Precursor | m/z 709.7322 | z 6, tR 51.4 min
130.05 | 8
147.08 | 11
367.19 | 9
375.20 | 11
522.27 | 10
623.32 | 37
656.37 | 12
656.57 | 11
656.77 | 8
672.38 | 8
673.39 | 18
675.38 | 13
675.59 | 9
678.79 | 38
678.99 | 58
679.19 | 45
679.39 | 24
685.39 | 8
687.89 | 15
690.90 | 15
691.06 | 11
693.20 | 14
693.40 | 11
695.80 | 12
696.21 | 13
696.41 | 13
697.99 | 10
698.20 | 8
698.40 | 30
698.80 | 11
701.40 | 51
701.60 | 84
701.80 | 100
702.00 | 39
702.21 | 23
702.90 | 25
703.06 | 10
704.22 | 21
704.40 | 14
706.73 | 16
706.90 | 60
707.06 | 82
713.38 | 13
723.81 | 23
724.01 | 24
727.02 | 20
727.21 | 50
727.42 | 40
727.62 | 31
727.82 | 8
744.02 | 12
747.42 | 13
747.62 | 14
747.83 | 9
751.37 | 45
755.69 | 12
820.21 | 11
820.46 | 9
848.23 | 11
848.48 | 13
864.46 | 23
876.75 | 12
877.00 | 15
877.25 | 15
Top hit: DQAEARRNKVKEARKRREERIAAKKEELLQTFARE, 0.60
Precursor neutral mass: 4252.350 Da
Peak labels:
130.05	y(1)-H2O
367.19	y(6)-H2O++
375.20	y(3)
522.27	y(4)
623.32	y(5)
698.40	b(17)+++
706.73	prec-H2O^6
706.90	prec-NH3^6
707.06	prec-NH3^6 isotope
713.38	b(12)++
751.37	y(6)
864.46	y(7)

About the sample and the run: The specimen is from Trichoplusia ni. Sample conditions: strain: High Five cells; material: purified recombinant human UBR4/KCMF1/CALM1 complex with copurified insect proteins; extract: HisTrap affinity and size-exclusion purification. The sample was digested using Asp-N. Which instrument and fragmentation? Orbitrap Exploris 480 and HCD.